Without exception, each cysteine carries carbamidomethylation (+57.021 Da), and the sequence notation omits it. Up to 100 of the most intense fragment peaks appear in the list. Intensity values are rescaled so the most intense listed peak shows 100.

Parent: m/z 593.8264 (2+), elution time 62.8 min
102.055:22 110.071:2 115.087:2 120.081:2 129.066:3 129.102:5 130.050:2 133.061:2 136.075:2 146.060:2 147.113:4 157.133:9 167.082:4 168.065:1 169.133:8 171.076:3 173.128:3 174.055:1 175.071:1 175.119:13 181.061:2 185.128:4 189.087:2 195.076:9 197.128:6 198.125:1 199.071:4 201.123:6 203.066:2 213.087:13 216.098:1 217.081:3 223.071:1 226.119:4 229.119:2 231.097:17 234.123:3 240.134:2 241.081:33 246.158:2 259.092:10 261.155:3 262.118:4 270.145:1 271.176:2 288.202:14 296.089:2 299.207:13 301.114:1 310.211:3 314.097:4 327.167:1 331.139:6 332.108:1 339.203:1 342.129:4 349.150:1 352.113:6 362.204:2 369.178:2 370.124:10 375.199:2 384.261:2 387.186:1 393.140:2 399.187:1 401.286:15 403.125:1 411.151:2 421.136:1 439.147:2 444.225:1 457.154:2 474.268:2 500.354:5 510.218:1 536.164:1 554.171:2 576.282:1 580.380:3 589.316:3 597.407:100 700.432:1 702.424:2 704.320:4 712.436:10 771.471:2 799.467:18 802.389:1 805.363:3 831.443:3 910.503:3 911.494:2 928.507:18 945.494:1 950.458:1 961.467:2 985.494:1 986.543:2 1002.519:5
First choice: ALGNEINITNK
Probability: 0.90
Alternative assignments: none found
PTMs: none; Molecular formula: C50H87N15O18; Calculated mass: 1185.6354 Da; Precursor mass error: +2.4 ppm; Explained intensity: 11%; Bonds covered: 5 of 10; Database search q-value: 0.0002; Neutral mass: 1185.638 Da; Residues the ladder does not order: A1-L2, N4-I8
Assignments: 102.055 -> imm(E); 129.102 -> y1-H2O; 147.113 -> y1; 157.133 -> a2; 185.128 -> b2; 261.155 -> y2; 362.204 -> y3; 945.494 -> y8; 985.494 -> y9-NH3; 1002.519 -> y9

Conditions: Digestion: trypsin. Method used for fragmentation: HCD.